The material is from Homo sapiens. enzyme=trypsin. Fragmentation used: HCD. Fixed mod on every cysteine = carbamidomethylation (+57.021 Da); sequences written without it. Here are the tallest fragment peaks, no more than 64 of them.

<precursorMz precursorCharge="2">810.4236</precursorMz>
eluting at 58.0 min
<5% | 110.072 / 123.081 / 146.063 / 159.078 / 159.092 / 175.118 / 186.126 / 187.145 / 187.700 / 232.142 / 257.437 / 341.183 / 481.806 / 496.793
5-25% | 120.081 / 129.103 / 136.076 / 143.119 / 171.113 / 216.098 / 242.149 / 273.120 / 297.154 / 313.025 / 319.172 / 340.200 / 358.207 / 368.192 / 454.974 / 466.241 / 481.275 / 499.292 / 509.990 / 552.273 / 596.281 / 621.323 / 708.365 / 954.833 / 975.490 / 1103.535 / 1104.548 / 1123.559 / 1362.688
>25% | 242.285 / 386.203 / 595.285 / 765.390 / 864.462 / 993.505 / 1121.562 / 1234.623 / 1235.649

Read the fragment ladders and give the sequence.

The precursor at m/z 810.4236, charge 2+, has a neutral mass of 1618.833 Da.

y-ion series, C-terminus onward, starting at 19.018 (water plus a proton):
y1 175.118: +156.100 = R
y2 232.142: +57.024 = G
y3 319.172: +87.030 = S
y4 466.241: +147.069 = F
y5 595.285: +129.044 = E
y6 708.365: +113.080 = L/I
y7 765.390: +57.025 = G
y8 864.462: +99.072 = V
y9 993.505: +129.043 = E
y10 1121.562: +128.057 = Q
y? 1362.688: +241.126 = a gap, perhaps L/I + Q
Delta mass, final y ion to intact peptide (MH+): 257.15 = a gap, perhaps E + K, or R + T

b series read N-terminus first; origin at a proton (1.007):
b2 171.113: +170.106 = a gap, perhaps A + V, or G + L/I
b? 386.203: +215.090 = a gap, perhaps N + T, or Q + S
b? 499.292: +113.089 = L/I

Between the cleavages of b 171.113 and y 1362.688, by the precursor mass: 87.05 = S
Between the cleavages of b 386.203 and y 1362.688, by the precursor mass: 128.04 = a gap, perhaps Q, or A + G

The steps fix <170.106>S<128.04>LQEVGLEFSGR, where a mass stands for residues that they leave open. L stands for leucine or isoleucine, which have the same mass.

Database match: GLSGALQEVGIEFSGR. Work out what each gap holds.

170.106 = GL (calculated 170.106)
128.04 = GA (calculated 128.059)
Whole peptide: calculated 1618.831 Da, measured 1618.833.

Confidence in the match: 99%
Explained peaks: 120.08 is imm(F); 143.12 is a_2; 171.11 is b_2; 175.12 is y_1; 216.10 is int SGA; 232.14 is y_2; 242.15 is int LQ; 297.15 is b_4-H2O; 319.17 is y_3; 358.21 is a_5; 368.19 is b_5-H2O; 386.20 is b_5; 466.24 is y_4; 481.28 is b_6-H2O; 499.29 is b_6; 552.27 is y_10-H2O++; 595.29 is y_5; 708.37 is y_6; 765.39 is y_7; 864.46 is y_8; 975.49 is y_9-H2O; 993.51 is y_9; 1103.54 is y_10-H2O; 1104.55 is y_10-NH3; 1121.56 is y_10; 1234.62 is y_11; 1362.69 is y_13